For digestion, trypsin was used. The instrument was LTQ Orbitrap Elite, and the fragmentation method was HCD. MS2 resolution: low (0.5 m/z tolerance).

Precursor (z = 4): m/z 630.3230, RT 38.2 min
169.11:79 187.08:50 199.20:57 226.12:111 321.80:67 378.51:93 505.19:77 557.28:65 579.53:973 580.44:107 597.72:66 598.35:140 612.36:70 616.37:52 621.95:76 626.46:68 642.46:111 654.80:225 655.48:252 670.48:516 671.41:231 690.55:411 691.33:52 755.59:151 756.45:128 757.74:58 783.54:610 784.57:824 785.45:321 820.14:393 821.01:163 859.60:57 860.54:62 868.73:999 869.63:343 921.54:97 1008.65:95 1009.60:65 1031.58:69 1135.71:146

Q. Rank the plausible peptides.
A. VDRVSIIPAGMAGGYTASRPQEDK
Estimated confidence: firm
Also possible: none

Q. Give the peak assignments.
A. a2 at 187.08, b10++ at 505.19, b5 at 557.28, y17+++ at 579.53, y5 at 616.37, a6 at 642.46, y12++ or y19+++ at 654.80, b6 at 670.48, b6 13C at 671.41, y13++ at 690.55, b7 at 783.54, y15++ at 784.57, y16++ at 820.14, y17++ at 868.73, b10 at 1008.65, b10 13C at 1009.60, y9 at 1031.58